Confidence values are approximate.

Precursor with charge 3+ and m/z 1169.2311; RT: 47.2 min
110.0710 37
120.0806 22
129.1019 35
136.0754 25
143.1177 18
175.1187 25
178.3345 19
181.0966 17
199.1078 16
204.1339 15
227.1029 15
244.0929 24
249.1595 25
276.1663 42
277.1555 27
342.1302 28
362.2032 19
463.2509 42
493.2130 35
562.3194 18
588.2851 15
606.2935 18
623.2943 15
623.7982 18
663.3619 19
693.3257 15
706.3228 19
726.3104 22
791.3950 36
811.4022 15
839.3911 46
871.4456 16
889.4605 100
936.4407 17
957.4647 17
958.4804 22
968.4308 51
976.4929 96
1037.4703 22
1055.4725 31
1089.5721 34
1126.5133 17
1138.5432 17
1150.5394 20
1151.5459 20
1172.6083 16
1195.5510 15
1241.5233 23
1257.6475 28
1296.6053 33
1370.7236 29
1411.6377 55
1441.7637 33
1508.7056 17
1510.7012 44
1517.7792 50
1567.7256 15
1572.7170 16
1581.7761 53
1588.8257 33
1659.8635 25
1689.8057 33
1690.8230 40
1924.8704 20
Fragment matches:
* 110.0710 = immonium H
* 120.0806 = immonium F
* 129.1019 = y1-H2O
* 143.1177 = a2
* 181.0966 = PT-H2O internal
* 199.1078 = PT internal
* 204.1339 = y2
* 227.1029 = PE internal
* 244.0929 = QD internal
* 362.2032 = y4
* 463.2509 = y5
* 493.2130 = PTFM[+15.9949] internal
* 562.3194 = y6
* 606.2935 = PTFM[+15.9949]I internal
* 663.3619 = y7
* 693.3257 = PTFM[+15.9949]IS internal
* 706.3228 = b13²⁺
* 726.3104 = b7
* 791.3950 = y15²⁺
* 839.3911 = b8
* 871.4456 = y9-H2O
* 889.4605 = y9
* 958.4804 = y10-H2O
* 968.4308 = b9
* 976.4929 = y10
* 1055.4725 = b10
* 1089.5721 = y11
* 1126.5133 = b22-H2O²⁺
* 1150.5394 = b11-H2O
* 1151.5459 = b11-H2O M+1
* 1172.6083 = y12-CH4SO
* 1296.6053 = b12
* 1411.6377 = b13
* 1510.7012 = b14
* 1517.7792 = y15-CH4SO
* 1567.7256 = b15
* 1572.7170 = b30²⁺
* 1581.7761 = y15
* 1588.8257 = y16-CH4SO
* 1659.8635 = y17-CH4SO
* 1924.8704 = b19
Candidates:
- GISEDSHLESLQDVGQSAAPTFM[+15.9949]ISPETVTGTGK (prob. 0.99)
Mods: oxidation on M23
Formula: C148H237N39O57S
Monoisotopic mass: 3504.6566 Da
Mass error: +4.2 ppm
Matched intensity: 70%
From protein: Microtubule-associated protein 4 (MAP4, P27816)
Location: 600-633
Protein's organism: Homo sapiens
Residues the ladder does not order: G1-H7, L11-Q12, Q16-A19, P20-M23, P26-E27, G31-T32, G33-K34

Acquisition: The sample is from Homo sapiens. Sample details: strain: HEK293T; material: cells; genotype: overexpression of Flag-tagged Amuc_2172; treatment: bait: Flag-Amuc_2172; extract: anti-Flag immunoprecipitation. The proteins were cleaved with trypsin. Acquisition details: instrument Orbitrap Fusion Lumos, fragmentation HCD.